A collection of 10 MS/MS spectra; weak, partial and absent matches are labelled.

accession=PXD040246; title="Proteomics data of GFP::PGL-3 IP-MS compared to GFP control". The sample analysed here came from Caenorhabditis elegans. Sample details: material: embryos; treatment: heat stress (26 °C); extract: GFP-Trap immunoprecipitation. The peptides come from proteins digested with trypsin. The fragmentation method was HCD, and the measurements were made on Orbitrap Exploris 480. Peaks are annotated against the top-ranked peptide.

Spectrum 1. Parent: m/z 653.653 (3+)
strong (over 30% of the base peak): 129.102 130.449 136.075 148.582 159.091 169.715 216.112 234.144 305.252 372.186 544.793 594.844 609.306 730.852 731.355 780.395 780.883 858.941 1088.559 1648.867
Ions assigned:
- y1-H2O+, 129.102
- immonium W, 159.091
- y2+, 234.144
- y11++, 544.793
- y12++, 609.306
- y14++, 730.852
- y14++ 13C, 731.355
- y15++, 780.395
- y11+, 1088.559
Peptide: N(+0.98)GGGIVGWEGGPTDLKADSK
How sure: very likely
Bond coverage: 5 of 19
Protein: Pescadillo homolog (lpd-7, Q95Y89)
Position in protein: 336-355
Taxon: Caenorhabditis elegans

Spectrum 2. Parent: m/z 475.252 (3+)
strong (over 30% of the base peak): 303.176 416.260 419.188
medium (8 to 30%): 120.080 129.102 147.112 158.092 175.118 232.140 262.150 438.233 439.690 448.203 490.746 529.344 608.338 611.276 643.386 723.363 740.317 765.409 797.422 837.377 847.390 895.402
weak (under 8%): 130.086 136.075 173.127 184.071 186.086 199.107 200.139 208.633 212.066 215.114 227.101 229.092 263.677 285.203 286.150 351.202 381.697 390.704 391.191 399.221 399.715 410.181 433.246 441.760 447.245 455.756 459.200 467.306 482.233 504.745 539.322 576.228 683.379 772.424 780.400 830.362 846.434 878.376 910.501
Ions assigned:
- y1-NH3+, 158.092
- y1+, 175.118
- y4++, 208.633
- y2-NH3+, 215.114
- y2+, 232.140
- b2+, 285.203
- y3-NH3+, 286.150
- y3+, 303.176
- y4+, 416.260
- b7-NH3++, 439.690
- b7++, 448.203
- b8-H3PO4++, 455.756
- b4-H3PO4+, 467.306
- b8++, 504.745
- y5+, 529.344
- y6+, 643.386
- b6-H3PO4+, 683.379
- y7+, 772.424
- b7-H3PO4+, 797.422
- b7-NH3+, 878.376
- b7+, 895.402
- b8-H3PO4+, 910.501
Peptide: RKS(+79.97)LSENIIAGR
How sure: likely
Next best: RKSLS(+79.97)ENIIAGR (long shot)
Localization is not certain.
Protein: Tetratricopeptide SHNi-TPR domain-containing protein (nasp-2, O17687)
Position in protein: 134-145
Taxon: Caenorhabditis elegans

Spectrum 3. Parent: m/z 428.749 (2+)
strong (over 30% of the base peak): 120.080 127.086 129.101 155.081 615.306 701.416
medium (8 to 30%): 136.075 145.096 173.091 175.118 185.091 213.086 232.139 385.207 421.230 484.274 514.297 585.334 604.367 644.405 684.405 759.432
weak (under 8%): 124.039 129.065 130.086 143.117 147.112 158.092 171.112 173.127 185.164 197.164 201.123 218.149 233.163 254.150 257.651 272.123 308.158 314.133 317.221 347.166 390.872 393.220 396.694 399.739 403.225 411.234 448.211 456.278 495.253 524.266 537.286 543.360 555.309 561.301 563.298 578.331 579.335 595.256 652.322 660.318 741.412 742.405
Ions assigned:
- a2+, 127.086
- y1-H2O+, 129.101
- y1-NH3+, 130.086
- y1+, 147.112
- b2+, 155.081
- y2-NH3+, 201.123
- y2+, 218.149
- PSS internal, 272.123
- PSSL internal, 385.207
- y8++, 399.739
- PSSLV internal, 484.274
- PSSLVA internal, 555.309
- y6+, 604.367
- y7+, 701.416
Peptide: GPPSSLVAK as its M+1 isotope
How sure: very likely
Next best: TAVAPIER (long shot)
More than one peptide fits the precursor and some of the fragments.
Bond coverage: 5 of 8
Protein: Ataxin-2 homolog (atx-2, G5ED29)
Position in protein: 413-421
Taxon: Caenorhabditis elegans

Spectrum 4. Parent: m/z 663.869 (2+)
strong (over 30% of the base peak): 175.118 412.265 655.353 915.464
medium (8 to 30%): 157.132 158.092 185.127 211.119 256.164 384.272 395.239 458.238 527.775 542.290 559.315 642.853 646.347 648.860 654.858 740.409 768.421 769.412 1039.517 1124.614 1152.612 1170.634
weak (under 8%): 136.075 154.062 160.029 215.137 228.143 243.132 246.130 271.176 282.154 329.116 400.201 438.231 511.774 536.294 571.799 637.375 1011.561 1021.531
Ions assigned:
- a2+, 157.132
- y1-NH3+, 158.092
- y1+, 175.118
- b2+, 185.127
- AR internal, 228.143
- b3+, 256.164
- y2-NH3+, 271.176
- a4+, 384.272
- b4-NH3+, 395.239
- b4+, 412.265
- y8++, 458.238
- y9-NH3++, 527.775
- y9++, 536.294
- y5-NH3+, 542.290
- y5+, 559.315
- y10++, 571.799
- b6+, 637.375
- parent-H2O++, 654.858
- parent-NH3++, 655.353
- b7+, 768.421
- y8+, 915.464
- b10-H2O+, 1021.531
- b10+, 1039.517
- a11+, 1124.614
- b11+, 1152.612
Peptide: LAARPQMPSSLR
How sure: near certain
Bond coverage: 7 of 11

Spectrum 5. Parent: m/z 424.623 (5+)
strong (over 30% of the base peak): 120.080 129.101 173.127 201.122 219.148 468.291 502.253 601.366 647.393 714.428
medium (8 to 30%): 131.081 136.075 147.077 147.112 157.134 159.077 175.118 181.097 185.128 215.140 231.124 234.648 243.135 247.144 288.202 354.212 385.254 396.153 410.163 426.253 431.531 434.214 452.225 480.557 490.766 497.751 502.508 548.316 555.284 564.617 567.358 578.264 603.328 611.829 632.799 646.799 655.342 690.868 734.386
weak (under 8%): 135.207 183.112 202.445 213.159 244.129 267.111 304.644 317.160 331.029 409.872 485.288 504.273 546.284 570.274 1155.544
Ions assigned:
- a2+, 157.134
- y1+, 175.118
- b2+, 185.128
- y2+, 288.202
- y7++, 426.253
- ADKH internal, 452.225
- y8++, 490.766
- b14+++, 502.253
- y9-H2O++, 546.284
- y9++, 555.284
- y15+++, 564.617
- b11++, 570.274
- y10-NH3++, 603.328
- y10++, 611.829
- y11++, 655.342
- y12++, 690.868
- y6+, 714.428
- y13++, 734.386
Peptide: IADKHSSASLEEHVVPMLR
How sure: likely

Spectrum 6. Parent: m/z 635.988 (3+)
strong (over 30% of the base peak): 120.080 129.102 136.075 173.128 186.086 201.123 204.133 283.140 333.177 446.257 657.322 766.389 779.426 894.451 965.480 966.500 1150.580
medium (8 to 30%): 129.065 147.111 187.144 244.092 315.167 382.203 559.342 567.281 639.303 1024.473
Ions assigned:
- y1-H2O+, 129.102
- immonium Y, 136.075
- y1+, 147.111
- a2+, 173.128
- GQ internal, 186.086
- b2+, 201.123
- y2+, 204.133
- AN(+0.98)G internal, 244.092
- PGQ internal, 283.140
- y3-H2O+, 315.167
- y3+, 333.177
- y4+, 446.257
- y5+, 559.342
- y11-NH3++, 567.281
- b7-H2O+, 639.303
- b7+, 657.322
- y15++, 766.389
- y7+, 779.426
- y8+, 894.451
- y9+, 965.480
- y11+, 1150.580
Peptide: ISSSPGQVGQAN(+0.98)GYILEGK
How sure: near certain
Bond coverage: 12 of 18
Protein: Small ribosomal subunit protein eS8 (rps-8, P48156)
Position in protein: 175-193
Taxon: Caenorhabditis elegans

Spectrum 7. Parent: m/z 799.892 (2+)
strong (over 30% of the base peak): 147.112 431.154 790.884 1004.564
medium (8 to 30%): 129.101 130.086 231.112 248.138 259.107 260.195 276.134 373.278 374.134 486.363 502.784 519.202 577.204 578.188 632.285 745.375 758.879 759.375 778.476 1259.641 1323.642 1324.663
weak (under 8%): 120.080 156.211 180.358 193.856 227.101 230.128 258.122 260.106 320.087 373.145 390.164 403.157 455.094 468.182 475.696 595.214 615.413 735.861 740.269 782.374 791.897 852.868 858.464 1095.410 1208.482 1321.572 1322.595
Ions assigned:
- immonium F, 120.080
- y1-H2O+, 129.101
- y1-NH3+, 130.086
- y1+, 147.112
- PE internal, 227.101
- a2+, 248.138
- b2-H2O+, 258.122
- b2-NH3+, 259.107
- y2+, 260.195
- b2+, 276.134
- b3-H2O+, 373.145
- y3+, 373.278
- b3-NH3+, 374.134
- PEY internal, 390.164
- b4-NH3+, 431.154
- y4+, 486.363
- y8++, 502.784
- b5-H2O+, 577.204
- b5-NH3+, 578.188
- b5+, 595.214
- y5+, 615.413
- y12++, 735.861
- PEYELL internal, 745.375
- y6+, 778.476
- parent-H2O++, 790.884
- y8+, 1004.564
- b9-H2O+, 1095.410
- b10-H2O+, 1208.482
- y11-CH4SO+, 1259.641
- b11-H2O+, 1321.572
- y11+, 1323.642
Peptide: QFN(+0.98)GM(+15.99)PEYELLIK
How sure: near certain
Bond coverage: 9 of 12
Protein: Vitellogenin-2 (vit-2, P05690)
Position in protein: 1191-1203
Taxon: Caenorhabditis elegans

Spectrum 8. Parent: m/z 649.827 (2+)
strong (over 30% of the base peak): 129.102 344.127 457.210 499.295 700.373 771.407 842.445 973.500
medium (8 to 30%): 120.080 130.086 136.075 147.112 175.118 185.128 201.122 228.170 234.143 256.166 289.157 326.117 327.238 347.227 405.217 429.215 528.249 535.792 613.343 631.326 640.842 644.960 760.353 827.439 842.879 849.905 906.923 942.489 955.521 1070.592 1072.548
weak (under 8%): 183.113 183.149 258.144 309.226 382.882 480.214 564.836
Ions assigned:
- y1+, 175.118
- TV-H2O internal, 183.113
- IA internal, 185.128
- TV internal, 201.122
- IAA internal, 256.166
- y3+, 289.157
- b3-H2O+, 326.117
- b3+, 344.127
- a4+, 429.215
- b4+, 457.210
- y5+, 499.295
- b5+, 528.249
- y6+, 613.343
- y7+, 700.373
- y8+, 771.407
- y9+, 842.445
- y10+, 955.521
Peptide: C(+39.99)TVIAASNPIGGR
How sure: likely

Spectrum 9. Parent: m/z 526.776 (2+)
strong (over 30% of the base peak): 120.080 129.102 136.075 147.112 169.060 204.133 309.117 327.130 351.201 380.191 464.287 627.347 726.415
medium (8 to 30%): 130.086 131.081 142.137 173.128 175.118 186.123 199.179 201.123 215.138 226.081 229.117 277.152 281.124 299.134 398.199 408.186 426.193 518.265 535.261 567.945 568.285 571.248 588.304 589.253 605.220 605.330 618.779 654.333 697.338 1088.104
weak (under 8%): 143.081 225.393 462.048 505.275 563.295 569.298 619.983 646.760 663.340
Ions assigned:
- immonium F, 120.080
- y1-H2O+, 129.102
- y1-NH3+, 130.086
- immonium Y, 136.075
- y1+, 147.112
- b2+, 169.060
- TV-CO internal, 173.128
- y2-H2O+, 186.123
- TV internal, 201.123
- y2+, 204.133
- b3+, 226.081
- YL internal, 277.152
- a4+, 299.134
- b4-H2O+, 309.117
- b4+, 327.130
- y3+, 351.201
- a5+, 398.199
- b5-H2O+, 408.186
- b5+, 426.193
- y4+, 464.287
- b6-H2O+, 571.248
- b6+, 589.253
- y5+, 627.347
- y6+, 726.415
Peptide: AN(-17.03)GTVYLFGK
How sure: likely

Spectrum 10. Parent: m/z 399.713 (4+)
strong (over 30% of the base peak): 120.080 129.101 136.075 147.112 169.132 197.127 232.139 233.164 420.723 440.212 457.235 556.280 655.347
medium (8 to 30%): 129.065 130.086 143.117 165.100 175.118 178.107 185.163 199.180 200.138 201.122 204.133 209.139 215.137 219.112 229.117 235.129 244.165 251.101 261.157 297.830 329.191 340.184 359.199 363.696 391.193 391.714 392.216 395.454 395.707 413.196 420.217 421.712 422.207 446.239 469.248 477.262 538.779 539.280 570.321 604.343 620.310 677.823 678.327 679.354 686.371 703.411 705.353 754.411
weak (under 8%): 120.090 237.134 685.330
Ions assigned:
- immonium Y, 136.075
- y3++, 165.100
- y1+, 175.118
- y2+, 232.139
- y5++, 235.129
- y9+++, 297.830
- y3+, 329.191
- b3-NH3+, 340.184
- parent-NH3++++, 395.454
- parent-NH3++++ 13C, 395.707
- b7-NH3++, 413.196
- b7++, 421.712
- y9++, 446.239
- y5+, 469.248
- y11++, 538.779
- y11++ 13C, 539.280
- y6+, 556.280
- y12++, 620.310
- y7+, 655.347
- y13++, 677.823
- y13++ 13C, 678.327
- b6+, 705.353
- y8+, 754.411
Peptide: KLDYGQHVVSGT(-18.01)PGR
How sure: very likely
Bond coverage: 11 of 14